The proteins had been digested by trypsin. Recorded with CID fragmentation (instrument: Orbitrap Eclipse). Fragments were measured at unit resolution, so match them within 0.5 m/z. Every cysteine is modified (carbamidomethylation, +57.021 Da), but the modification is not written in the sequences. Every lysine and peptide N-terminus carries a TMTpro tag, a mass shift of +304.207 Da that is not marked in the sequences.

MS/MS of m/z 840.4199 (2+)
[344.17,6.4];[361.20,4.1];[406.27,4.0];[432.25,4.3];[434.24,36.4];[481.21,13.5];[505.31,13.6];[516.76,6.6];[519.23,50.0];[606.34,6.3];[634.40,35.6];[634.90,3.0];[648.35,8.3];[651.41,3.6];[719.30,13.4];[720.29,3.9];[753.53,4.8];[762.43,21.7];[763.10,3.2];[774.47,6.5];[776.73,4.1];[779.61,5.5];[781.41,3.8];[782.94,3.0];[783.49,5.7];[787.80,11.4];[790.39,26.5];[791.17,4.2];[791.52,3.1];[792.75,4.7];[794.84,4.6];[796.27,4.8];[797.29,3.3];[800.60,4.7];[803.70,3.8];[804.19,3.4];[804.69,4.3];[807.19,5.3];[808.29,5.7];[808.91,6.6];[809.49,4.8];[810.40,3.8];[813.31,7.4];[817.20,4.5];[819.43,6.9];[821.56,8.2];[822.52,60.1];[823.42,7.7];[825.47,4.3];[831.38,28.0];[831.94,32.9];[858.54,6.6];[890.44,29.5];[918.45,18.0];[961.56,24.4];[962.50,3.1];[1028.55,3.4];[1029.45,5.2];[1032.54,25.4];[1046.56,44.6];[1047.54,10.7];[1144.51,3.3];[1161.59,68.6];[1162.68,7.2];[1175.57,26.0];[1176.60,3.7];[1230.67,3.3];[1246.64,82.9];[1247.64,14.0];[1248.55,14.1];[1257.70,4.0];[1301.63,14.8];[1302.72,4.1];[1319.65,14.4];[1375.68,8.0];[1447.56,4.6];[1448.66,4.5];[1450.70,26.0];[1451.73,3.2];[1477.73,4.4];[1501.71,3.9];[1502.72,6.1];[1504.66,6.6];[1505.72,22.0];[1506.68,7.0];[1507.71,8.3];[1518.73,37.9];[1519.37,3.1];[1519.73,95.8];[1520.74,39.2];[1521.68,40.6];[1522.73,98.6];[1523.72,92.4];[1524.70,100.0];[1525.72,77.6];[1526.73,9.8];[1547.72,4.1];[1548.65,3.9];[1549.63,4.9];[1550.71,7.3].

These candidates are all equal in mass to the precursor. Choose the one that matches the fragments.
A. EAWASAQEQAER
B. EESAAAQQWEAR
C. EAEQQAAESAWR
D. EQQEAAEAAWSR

Answer: C, EAEQQAAESAWR.

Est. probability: 99%
Assignments:
344.17,y2-NH3
361.20,y2
406.27,a1
432.25,y3
434.24,b1
505.31,b2
519.23,y4
606.34,a3
634.40,b3
648.35,y5
719.30,y6
720.29,y6 M+1
762.43,b4
790.39,y7
831.38,p-H2O++
890.44,b5
918.45,y8
961.56,b6
962.50,b6 M+1
1028.55,y9-H2O
1029.45,y9-NH3
1032.54,b7
1046.56,y9
1047.54,y9 M+1
1144.51,b8-NH3
1161.59,b8
1162.68,b8 M+1
1175.57,y10
1176.60,y10 M+1
1230.67,b9-H2O
1246.64,y11
1247.64,y11 M+1
1248.55,b9
1301.63,b10-H2O
1319.65,b10
1477.73,a11
1505.72,b11
1506.68,b11 M+1